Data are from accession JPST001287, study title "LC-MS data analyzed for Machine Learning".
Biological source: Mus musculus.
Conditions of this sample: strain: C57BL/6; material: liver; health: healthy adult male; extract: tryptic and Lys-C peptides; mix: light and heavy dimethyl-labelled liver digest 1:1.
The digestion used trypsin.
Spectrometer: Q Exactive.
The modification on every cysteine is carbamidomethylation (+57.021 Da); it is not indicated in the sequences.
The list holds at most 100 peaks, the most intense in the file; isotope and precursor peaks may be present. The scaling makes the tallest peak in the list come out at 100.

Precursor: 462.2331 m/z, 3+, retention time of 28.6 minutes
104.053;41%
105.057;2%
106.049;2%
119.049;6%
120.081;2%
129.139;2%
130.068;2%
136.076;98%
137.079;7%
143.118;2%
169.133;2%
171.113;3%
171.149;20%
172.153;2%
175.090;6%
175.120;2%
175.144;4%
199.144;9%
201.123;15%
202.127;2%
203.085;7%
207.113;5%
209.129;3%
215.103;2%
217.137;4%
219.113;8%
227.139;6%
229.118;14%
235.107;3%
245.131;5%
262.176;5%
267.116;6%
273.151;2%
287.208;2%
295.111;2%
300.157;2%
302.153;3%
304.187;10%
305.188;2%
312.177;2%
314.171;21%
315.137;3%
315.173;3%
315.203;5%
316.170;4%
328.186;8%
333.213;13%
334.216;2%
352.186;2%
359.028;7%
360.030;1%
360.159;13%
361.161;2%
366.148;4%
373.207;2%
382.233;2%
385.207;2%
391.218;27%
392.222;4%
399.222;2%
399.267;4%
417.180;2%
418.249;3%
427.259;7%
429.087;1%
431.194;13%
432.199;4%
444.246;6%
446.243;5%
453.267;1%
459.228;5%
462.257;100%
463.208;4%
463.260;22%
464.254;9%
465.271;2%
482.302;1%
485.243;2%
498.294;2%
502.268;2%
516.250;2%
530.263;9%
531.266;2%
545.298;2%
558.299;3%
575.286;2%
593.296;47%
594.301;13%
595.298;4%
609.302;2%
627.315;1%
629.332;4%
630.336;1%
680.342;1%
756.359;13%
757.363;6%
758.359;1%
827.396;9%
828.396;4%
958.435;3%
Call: VVDLMAYMASK(me2)E 0.90
Modified residues: dimethylation on K11
Precursor neutral mass: 1383.677 Da
Ions assigned:
| m/z | ion |
|---|---|
| 104.053 | imm. M |
| 105.057 | imm. M 13C |
| 136.076 | imm. Y |
| 137.079 | imm. Y 13C |
| 171.149 | a2 |
| 172.153 | a2 13C |
| 175.090 | int MA-CO |
| 199.144 | b2 |
| 201.123 | int DL-CO |
| 202.127 | int DL-CO 13C |
| 203.085 | int MA |
| 207.113 | int AY-CO |
| 215.103 | int VD |
| 217.137 | int LM-CO |
| 229.118 | int DL |
| 235.107 | int AY |
| 245.131 | int LM |
| 267.116 | int YM-CO |
| 295.111 | int YM |
| 304.187 | y2 |
| 305.188 | y2 13C |
| 314.171 | b3 |
| 315.173 | b3 13C |
| 315.203 | int ASK(me2) |
| 316.170 | int LMA |
| 328.186 | int VDL |
| 360.159 | int DLM |
| 361.161 | int DLM 13C |
| 366.148 | int MAY |
| 373.207 | y3-H2O |
| 391.218 | y3 |
| 392.222 | y3 13C |
| 427.259 | b4 |
| 431.194 | int DLMA |
| 432.199 | int DLMA 13C |
| 444.246 | y4-H2O |
| 446.243 | int MASK(me2) |
| 459.228 | int VDLM |
| 558.299 | b5 |
| 575.286 | y5-H2O |
| 593.296 | y5 |
| 594.301 | y5 13C |
| 629.332 | b6 |
| 630.336 | b6 13C |
| 756.359 | y6 |
| 757.363 | y6 13C |
| 827.396 | y7 |
| 828.396 | y7 13C |
| 958.435 | y8 |